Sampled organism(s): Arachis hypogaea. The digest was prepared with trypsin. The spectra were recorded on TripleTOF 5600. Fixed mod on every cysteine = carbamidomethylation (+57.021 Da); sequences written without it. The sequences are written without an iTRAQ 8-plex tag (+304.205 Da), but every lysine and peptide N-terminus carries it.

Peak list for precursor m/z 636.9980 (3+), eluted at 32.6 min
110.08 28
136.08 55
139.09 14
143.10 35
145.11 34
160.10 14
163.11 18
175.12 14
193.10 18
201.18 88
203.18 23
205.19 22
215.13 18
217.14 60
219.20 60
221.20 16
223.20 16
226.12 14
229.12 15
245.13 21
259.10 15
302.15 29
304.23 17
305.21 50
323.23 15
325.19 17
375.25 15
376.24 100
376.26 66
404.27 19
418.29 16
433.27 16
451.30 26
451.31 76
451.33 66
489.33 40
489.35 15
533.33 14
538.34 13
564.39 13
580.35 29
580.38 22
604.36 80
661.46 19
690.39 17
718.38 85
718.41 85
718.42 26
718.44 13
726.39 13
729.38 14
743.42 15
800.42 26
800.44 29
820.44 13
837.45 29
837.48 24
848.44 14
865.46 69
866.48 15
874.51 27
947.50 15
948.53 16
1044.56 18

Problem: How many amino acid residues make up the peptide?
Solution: The peptide has 11 residues.

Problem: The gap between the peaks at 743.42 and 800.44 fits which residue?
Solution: The interval measures 57.02 and matches glycine (G), residue mass 57.02.

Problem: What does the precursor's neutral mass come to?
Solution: Neutral mass: 1907.972 Da; formula: (m/z − 1.00728) × 3.

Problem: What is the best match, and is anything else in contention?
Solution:
* ALDNFPFGYEK [0.99]

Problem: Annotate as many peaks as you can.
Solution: b(1) at 376.24, y(1) at 451.31, b(2) at 489.33, y(2) at 580.35, b(3) at 604.36, b(4) at 718.41, y(3)-NH3 at 726.39, y(3) at 743.42, y(4) at 800.44, b(5)-NH3 at 848.44, b(5) at 865.46, y(5) at 947.50, y(6) at 1044.56

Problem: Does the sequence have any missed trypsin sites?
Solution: No.

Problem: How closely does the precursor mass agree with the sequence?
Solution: The calculated m/z is 637.0154, so the error is -27.3 ppm.